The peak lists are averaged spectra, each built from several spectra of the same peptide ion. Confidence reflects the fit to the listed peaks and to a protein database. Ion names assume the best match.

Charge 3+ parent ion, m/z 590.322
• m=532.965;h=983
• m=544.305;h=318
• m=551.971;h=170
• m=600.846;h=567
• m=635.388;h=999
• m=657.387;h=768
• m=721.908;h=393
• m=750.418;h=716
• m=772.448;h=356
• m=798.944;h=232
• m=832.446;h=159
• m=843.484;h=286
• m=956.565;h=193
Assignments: 635.39 is y5 | 772.45 is y6 | 843.48 is y7 | 956.57 is y8 | 544.31 is y9^2 | 600.85 is y10^2 | 657.39 is y11^2 | 721.91 is y12^2 | 750.42 is y13^2 | 798.94 is y14^2 | 532.97 is y14^3 | 551.97 is y15^3
Peptide call: DGPGELLMLAHPLHLR, very strong, 99%
PTMs: none
Molecular formula: C79H129N23O21S
Calculated mass: 1767.9454 Da
Share of listed intensity explained: 97%

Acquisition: Sample: Zea mays. Note that fragmentation was by CID.